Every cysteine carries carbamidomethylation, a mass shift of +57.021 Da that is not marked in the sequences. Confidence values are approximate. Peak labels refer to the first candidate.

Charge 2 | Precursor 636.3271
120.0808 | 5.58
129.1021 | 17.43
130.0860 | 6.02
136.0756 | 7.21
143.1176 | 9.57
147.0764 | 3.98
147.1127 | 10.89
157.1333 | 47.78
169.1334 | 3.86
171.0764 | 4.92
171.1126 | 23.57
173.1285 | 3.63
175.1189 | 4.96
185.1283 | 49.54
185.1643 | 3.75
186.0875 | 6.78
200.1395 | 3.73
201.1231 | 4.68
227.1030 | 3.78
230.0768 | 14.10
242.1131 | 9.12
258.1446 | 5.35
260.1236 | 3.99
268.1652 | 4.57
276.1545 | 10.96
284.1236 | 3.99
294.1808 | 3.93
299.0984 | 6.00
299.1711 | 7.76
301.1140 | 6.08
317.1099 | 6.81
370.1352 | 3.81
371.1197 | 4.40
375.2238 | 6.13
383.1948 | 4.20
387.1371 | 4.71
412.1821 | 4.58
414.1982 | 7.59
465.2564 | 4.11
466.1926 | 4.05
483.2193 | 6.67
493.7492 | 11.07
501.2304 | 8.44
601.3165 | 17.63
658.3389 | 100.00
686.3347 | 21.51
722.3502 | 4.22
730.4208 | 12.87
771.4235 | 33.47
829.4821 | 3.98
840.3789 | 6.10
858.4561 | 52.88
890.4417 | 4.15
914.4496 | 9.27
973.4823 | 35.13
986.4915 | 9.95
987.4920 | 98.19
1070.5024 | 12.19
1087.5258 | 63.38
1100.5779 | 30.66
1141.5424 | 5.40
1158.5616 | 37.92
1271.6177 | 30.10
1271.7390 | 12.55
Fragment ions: {"y1": 147.1127, "y2": 276.1545, "y3": 375.2238, "y5": 601.3165, "y6": 658.3389, "y7": 771.4235, "y8": 858.4561, "y9": 973.4823, "y10": 1087.5258, "y11": 1158.5616, "b2": 185.1283, "b3": 299.1711, "b4": 414.1982, "b5": 501.2304, "y1-H2O": 129.1021, "y1-NH3": 130.0860, "y2-H2O": 258.1446, "y10-NH3": 1070.5024, "y11-NH3": 1141.5424, "b5-H2O": 483.2193, "a2": 157.1333, "internal IG-CO": 143.1176, "internal IG": 171.1126, "internal SI-CO": 173.1285, "internal AN": 186.0875, "internal SI": 201.1231, "internal PE": 227.1030, "internal ND": 230.0768, "internal IGP": 268.1652, "internal GPE": 284.1236, "internal NDS-H2O": 299.0984, "internal AND": 301.1140, "internal NDS": 317.1099, "internal GPEV": 383.1948}
ID: IANDSIGPEVEK, 99%
Modifications: none | Error: -0.7 ppm | Share of listed intensity explained: 66% | Backbone bonds with an ion: 10 of 11 | Measured neutral mass: 1270.640 Da | Residues the ladder does not order: P8-E9

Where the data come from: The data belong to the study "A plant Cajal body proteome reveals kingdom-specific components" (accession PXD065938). The sample analysed here came from Nicotiana benthamiana. The sample: material: leaf nuclear fractions and isolated Cajal bodies; extract: fluorescence-activated sorted nuclei and particles, crosslink reversed; method: label-free, Orbitrap Exploris 480, top20 HCD; pooled peak list. Cleaved with trypsin. Note that fragments of known charge are reported as if singly charged.